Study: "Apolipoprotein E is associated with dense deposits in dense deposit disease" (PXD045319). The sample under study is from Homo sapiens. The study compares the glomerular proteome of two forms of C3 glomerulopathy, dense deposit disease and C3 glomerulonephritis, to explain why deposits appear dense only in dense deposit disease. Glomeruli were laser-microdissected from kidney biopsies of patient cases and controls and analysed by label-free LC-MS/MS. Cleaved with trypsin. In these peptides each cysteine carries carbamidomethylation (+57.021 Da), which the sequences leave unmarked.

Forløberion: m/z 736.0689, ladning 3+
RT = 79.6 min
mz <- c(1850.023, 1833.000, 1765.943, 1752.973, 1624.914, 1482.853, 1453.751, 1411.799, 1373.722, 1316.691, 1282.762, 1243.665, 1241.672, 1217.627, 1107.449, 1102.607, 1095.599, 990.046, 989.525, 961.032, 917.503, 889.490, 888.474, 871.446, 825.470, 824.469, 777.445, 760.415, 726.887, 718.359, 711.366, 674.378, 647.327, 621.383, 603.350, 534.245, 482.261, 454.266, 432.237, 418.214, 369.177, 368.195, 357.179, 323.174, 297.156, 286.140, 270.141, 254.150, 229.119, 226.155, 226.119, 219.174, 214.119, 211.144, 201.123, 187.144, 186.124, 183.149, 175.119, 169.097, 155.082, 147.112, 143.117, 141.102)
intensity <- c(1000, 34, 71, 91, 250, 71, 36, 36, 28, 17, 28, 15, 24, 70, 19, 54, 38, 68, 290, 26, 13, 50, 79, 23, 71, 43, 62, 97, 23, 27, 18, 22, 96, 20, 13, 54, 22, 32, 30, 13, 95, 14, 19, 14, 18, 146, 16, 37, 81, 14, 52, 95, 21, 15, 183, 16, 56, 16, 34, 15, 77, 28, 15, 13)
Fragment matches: y18+ 1850.023, y16+ 1624.914, a2+ 201.123, b3+ 286.140, y17+ 1752.973, b2+ 229.119, y14+ 1482.853, y15++ 777.445, int(PQ) 226.119, y13+ 1411.799, y18-NH3+ 1833.000, y1+ 175.119, y12+ 1282.762, y19++ 961.032, int(AAA) 214.119, b4+ 357.179, int(APQ) 297.156, int(AP) 169.097, int(APQA) 368.195, int(AP-CO) 141.102
Top candidate: DLGAPQAAAEAELAAAQRLLAR
Probability: 90%
Modified residues: none
Explained intensity: 53%
Bonds covered: 10 of 21
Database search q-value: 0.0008
Species: Homo sapiens
Order not fixed by the main ion series: D1-L2, A11-A21